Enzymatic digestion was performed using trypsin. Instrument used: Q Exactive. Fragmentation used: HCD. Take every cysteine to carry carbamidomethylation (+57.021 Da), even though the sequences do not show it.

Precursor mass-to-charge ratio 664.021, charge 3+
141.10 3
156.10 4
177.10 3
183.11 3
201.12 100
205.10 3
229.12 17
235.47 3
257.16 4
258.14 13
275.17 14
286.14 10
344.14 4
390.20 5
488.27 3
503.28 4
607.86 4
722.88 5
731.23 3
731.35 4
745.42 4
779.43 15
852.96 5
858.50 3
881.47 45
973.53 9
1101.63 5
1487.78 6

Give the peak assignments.
mz,ion
275.17,y2
390.20,y3
503.28,y4
745.42,y5
858.50,y6
973.53,y7
1101.63,y8
607.86,y9^2+
722.88,y11^2+
779.43,y12^2+
852.96,y13^2+
881.47,y14^2+
229.12,b2
286.14,b3
1487.78,b12
257.16,y2-H2O
201.12,a2
258.14,a3
177.10,internal-GF-CO
205.10,internal-GF
344.14,internal-LDD

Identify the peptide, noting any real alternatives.
DIGFLDDLKDLK(+114.04)IDQK (prob. 99%)

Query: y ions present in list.
y2, y3, y4, y5, y6, y7, y8, y9, y11, y12, y13 and y14.

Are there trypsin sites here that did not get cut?
1: after K9.

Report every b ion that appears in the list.
b2, b3 and b12.

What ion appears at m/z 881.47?
The m/z 881.47 peak is y14^2+, meaning the last 14 residues (GFLDDLKDLKIDQK), charge 2+.